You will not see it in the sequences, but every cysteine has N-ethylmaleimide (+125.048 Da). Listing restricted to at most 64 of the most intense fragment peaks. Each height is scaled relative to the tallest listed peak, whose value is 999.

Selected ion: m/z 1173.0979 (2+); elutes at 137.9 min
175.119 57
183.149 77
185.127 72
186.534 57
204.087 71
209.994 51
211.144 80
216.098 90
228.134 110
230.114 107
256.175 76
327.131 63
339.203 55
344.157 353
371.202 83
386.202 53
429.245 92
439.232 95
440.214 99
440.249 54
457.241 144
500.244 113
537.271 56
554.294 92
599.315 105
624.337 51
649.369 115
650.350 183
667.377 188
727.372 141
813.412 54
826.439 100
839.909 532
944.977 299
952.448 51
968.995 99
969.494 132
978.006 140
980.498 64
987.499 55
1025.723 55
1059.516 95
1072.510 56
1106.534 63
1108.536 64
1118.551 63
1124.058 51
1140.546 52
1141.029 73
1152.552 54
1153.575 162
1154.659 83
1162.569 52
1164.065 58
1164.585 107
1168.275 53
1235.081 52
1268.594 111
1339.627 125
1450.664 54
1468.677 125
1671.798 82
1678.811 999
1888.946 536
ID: INTGAPLPLEADCVVQVEDTK[Label:13C(6)15N(2)]
Assignment confidence: firm
Mods: a heavy SILAC label on K21; Molecular formula: C95[13C]6H165N23[15N]2O36S; Monoisotopic mass: 2344.1712 Da; Error: +4.3 ppm; Intensity explained: 74%; Bonds covered: 15 of 20; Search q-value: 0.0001; Precursor neutral mass: 2344.181 Da
Fragment annotation:
- y2, 256.175
- y3, 371.202
- y4, 500.244
- y5, 599.315
- y6, 727.372
- y7, 826.439
- y9, 1153.575
- y10, 1268.594
- y11, 1339.627
- y12, 1468.677
- y14, 1678.811
- y14++, 839.909
- y16, 1888.946
- y16++, 944.977
- y17++, 980.498
- b2, 228.134
- b4, 386.202
- b5, 457.241
- b6, 554.294
- b7, 667.377
- y12-H2O, 1450.664
- b5-H2O, 439.232
- b5-NH3, 440.214
- b6-NH3, 537.271
- b7-H2O, 649.369
- b7-NH3, 650.350
- a5, 429.245
- precursor-NH3++, 1164.585
- PL-CO internal, 183.149
- PL internal, 211.144
- NT internal, 216.098
- TGA internal, 230.114
- GAPL internal, 339.203
- NTGA internal, 344.157

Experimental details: Taxon: Drosophila melanogaster. Sample conditions: strain: S2R+; material: cells; silac mix: Hakai knockdown (heavy) vs lacZ control knockdown (light), forward. Protease: trypsin. Instrument used: Q Exactive Plus. Fragmentation used: HCD.